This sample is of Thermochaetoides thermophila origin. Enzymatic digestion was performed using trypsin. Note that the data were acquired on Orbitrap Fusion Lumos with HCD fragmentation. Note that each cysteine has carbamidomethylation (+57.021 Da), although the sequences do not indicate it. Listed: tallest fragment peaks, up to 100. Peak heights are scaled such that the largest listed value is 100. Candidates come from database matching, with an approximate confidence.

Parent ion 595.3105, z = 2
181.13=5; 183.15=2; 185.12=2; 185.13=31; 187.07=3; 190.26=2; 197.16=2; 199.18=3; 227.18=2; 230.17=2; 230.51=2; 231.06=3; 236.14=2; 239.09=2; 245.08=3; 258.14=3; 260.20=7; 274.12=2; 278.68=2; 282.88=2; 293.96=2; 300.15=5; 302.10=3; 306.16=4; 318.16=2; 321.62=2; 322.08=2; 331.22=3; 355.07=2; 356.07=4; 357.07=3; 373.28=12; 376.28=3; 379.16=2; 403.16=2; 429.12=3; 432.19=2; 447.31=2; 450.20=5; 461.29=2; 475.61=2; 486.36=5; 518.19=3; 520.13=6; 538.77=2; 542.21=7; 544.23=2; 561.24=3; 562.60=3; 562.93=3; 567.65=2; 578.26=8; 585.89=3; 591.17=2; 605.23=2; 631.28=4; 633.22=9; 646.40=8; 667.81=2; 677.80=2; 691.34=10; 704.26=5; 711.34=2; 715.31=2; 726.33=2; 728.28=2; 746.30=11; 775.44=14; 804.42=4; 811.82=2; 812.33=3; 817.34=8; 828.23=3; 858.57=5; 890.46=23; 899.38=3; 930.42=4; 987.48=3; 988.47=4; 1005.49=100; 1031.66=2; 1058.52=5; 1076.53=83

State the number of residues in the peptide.
10 residues in total.

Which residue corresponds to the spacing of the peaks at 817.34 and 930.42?
The observed gap, 113.08, agrees with the residue mass of leucine or isoleucine (L/I), 113.08.

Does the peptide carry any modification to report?
No, there is none to report.

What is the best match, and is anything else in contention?
IADDECILIK
Posterior probability: 99%

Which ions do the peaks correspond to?
185.13 → b2
187.07 → internal AD
199.18 → internal IL-CO
227.18 → internal IL
231.06 → internal DD
245.08 → internal DE
260.20 → y2
274.12 → internal CI
300.15 → b3
302.10 → internal ADD
373.28 → y3
403.16 → internal ECI
486.36 → y4
518.19 → internal DECI
520.13 → internal DDEC
538.77 → y9++
544.23 → b5
646.40 → y5
704.26 → b6
775.44 → y6
817.34 → b7
890.46 → y7
930.42 → b8
987.48 → y8-H2O
988.47 → y8-NH3
1005.49 → y8
1058.52 → y9-H2O
1076.53 → y9

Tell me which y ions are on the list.
y2, y3, y4, y5, y6, y7, y8 and y9.